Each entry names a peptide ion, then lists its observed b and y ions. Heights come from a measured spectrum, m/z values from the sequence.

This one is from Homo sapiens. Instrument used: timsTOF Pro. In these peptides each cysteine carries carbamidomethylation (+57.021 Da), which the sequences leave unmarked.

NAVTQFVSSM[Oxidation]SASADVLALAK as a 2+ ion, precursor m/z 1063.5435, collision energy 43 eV
218.1499 361 y(2)
285.1557 698 b(3)
386.2034 266 b(4)
402.2711 346 y(4)
514.2620 698 b(5)
515.3552 517 y(5)
614.4236 241 y(6)
661.3304 532 b(6)
729.4505 125 y(7)
760.3988 999 b(7)
800.4876 301 y(8)
847.4308 356 b(8)
887.5197 598 y(9)
958.5568 391 y(10)
1045.5887 45 y(11)
1239.5674 115 b(12)
1279.6562 271 y(13)
1366.6882 321 y(14)
1465.7567 130 y(15)
1612.8251 166 y(16)

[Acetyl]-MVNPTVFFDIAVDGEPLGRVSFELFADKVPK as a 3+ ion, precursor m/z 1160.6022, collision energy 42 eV
244.1656 999 y(2)
387.1697 741 b(3)
471.3289 303 y(4)
484.2224 492 b(4)
684.3385 379 b(6)
995.0438 651 y(18)(2+)
1251.6655 636 y(23)(2+)
1398.7340 295 y(25)(2+)

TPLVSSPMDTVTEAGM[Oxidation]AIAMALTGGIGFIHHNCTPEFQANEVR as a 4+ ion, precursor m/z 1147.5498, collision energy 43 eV
411.2602 999 b(4)
498.2922 266 b(5)
517.2729 346 y(4)
585.3243 354 b(6)
928.4445 287 b(9)
1113.5291 308 y(19)(2+)
1128.5605 274 b(11)
1192.5636 729 y(21)(2+)
1249.1057 346 y(22)(2+)
1284.6243 278 y(23)(2+)

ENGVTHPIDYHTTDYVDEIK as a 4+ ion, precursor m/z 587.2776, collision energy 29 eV
260.1969 887 y(2)
389.2395 760 y(3)
504.2664 574 y(4)
542.2639 957 y(9)(2+)
603.3348 500 y(5)
610.7933 563 y(10)(2+)
692.3250 590 y(11)(2+)
766.3981 191 y(6)
790.8524 606 b(14)(2+)
848.4261 282 b(8)
854.9069 999 y(14)(2+)
881.4251 244 y(7)
921.9183 516 b(16)(2+)
979.4318 558 b(17)(2+)
1083.5205 367 y(9)

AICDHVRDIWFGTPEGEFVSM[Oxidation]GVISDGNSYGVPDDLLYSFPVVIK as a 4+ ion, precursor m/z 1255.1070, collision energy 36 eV
555.3865 740 y(5)
702.4549 981 y(6)
753.4161 999 y(13)(2+)
786.3748 696 b(13)(2+)
789.4869 294 y(7)
1065.6343 446 y(9)
1080.5255 580 b(9)
1232.5566 865 b(21)(2+)

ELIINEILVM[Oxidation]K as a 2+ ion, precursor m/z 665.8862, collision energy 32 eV
243.1339 352 b(2)
294.1482 833 y(2)
356.2180 424 b(3)
393.2166 730 y(3)
469.3021 518 b(4)
506.3007 673 y(4)
583.3450 399 b(5)
619.3848 502 y(5)
712.3876 430 b(6)
748.4274 579 y(6)
825.4716 321 b(7)
862.4703 673 y(7)
938.5557 233 b(8)
975.5543 999 y(8)
1088.6384 342 y(9)

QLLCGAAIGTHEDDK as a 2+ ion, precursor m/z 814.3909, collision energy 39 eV
242.1499 999 b(2)
262.1397 533 y(2)
355.2340 551 b(3)
377.1667 618 y(3)
506.2093 331 y(4)
515.2646 538 b(4)
572.2861 623 b(5)
643.2682 708 y(5)
643.3232 363 b(6)
714.3604 296 b(7)
744.3159 49 y(6)
801.3373 878 y(7)
827.4444 282 b(8)
914.4214 322 y(8)
985.4585 430 y(9)
1056.4956 130 y(10)
1113.5171 385 y(11)
1251.6150 197 b(12)
1273.5477 327 y(12)
1386.6318 233 y(13)
1481.6689 193 b(14)

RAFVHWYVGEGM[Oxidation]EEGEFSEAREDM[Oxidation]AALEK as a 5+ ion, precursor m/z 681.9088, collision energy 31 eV
389.2395 190 y(3)
399.2139 261 b(6)(2+)
474.2823 185 b(4)
480.7456 417 b(7)(2+)
530.2798 337 b(8)(2+)
531.3137 92 y(5)
539.7635 424 y(9)(2+)
558.7905 414 b(9)(2+)
575.2820 282 y(10)(2+)
611.3412 435 b(5)
623.3118 503 b(10)(2+)
639.8033 290 y(11)(2+)
651.8226 398 b(11)(2+)
683.3194 330 y(12)(2+)
725.3403 585 b(12)(2+)
756.8536 282 y(13)(2+)
789.8616 280 b(13)(2+)
797.4205 161 b(6)
821.3749 240 y(14)(2+)
849.8856 999 y(15)(2+)
854.3828 221 b(14)(2+)
882.8936 224 b(15)(2+)
914.4069 182 y(16)(2+)
947.4149 240 b(16)(2+)
960.4839 190 b(7)
978.9282 148 y(17)(2+)
1059.5522 206 b(8)

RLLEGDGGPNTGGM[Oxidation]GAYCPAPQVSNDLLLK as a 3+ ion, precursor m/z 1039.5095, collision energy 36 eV
260.1969 196 y(2)
373.2809 220 y(3)
486.3650 350 y(4)
563.8270 999 y(10)(2+)
647.8719 27 y(12)(2+)
686.3197 456 b(14)(2+)
727.8872 347 y(13)(2+)
741.3890 290 b(7)
750.3490 305 b(16)(2+)
798.4105 172 b(8)
802.4669 81 y(7)
831.8807 278 b(17)(2+)
911.8960 232 b(18)(2+)
995.9409 223 b(20)(2+)
1009.5062 413 b(10)
1044.4673 341 b(21)(2+)
1054.5112 362 y(20)(2+)
1126.6466 229 y(10)
1188.5697 226 y(23)(2+)
1274.5940 154 y(25)(2+)
1294.7366 133 y(12)